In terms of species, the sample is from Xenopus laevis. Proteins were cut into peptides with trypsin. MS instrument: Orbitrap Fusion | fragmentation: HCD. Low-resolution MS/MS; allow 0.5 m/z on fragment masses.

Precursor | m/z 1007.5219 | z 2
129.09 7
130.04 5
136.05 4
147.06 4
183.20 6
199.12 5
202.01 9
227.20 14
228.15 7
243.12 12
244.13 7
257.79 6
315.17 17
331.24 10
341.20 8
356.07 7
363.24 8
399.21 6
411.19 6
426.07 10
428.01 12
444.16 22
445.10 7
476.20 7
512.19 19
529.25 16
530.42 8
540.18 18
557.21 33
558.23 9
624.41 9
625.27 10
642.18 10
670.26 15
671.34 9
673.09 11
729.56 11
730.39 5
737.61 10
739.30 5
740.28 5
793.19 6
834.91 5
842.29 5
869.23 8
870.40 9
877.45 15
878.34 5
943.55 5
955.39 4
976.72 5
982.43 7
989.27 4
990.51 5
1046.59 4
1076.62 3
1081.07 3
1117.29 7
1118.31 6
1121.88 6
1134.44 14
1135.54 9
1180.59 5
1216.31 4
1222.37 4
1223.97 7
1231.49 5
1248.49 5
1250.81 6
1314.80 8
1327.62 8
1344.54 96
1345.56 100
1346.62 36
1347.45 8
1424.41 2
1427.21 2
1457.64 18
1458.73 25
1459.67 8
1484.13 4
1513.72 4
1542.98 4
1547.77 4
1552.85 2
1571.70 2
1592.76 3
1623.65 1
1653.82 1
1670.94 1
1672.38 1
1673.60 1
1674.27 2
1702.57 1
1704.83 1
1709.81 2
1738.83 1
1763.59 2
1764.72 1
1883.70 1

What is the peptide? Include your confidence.
  LESNILPLQESNAELSEK	high, 99%

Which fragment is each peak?
147.06 y1 | 363.24 y3 | 476.20 y4 | 1134.44 y10 | 624.41 y11++ | 1344.54 y12 | 673.09 y12++ | 1457.64 y13 | 729.56 y13++ | 243.12 b2 | 444.16 b4 | 557.21 b5 | 670.26 b6 | 1738.83 b16 | 129.09 y1-H2O | 989.27 y9-NH3 | 1327.62 y12-NH3 | 426.07 b4-H2O | 540.18 b5-NH3 | 990.51 b9-H2O | 529.25 a5 | 642.18 a6 | 739.30 a7 | 877.45 y8 or y16-H2O++ | 445.10 b4 13C | 558.23 b5 13C | 1135.54 y10 13C | 1345.56 y12 13C

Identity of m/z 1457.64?
The annotation at m/z 1457.64 is y13, which stands for the last 13 residues (LPLQESNAELSEK), charge 1+.

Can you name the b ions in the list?
b2, b4, b5, b6 and b16.

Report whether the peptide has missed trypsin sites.
Missed cleavages: none.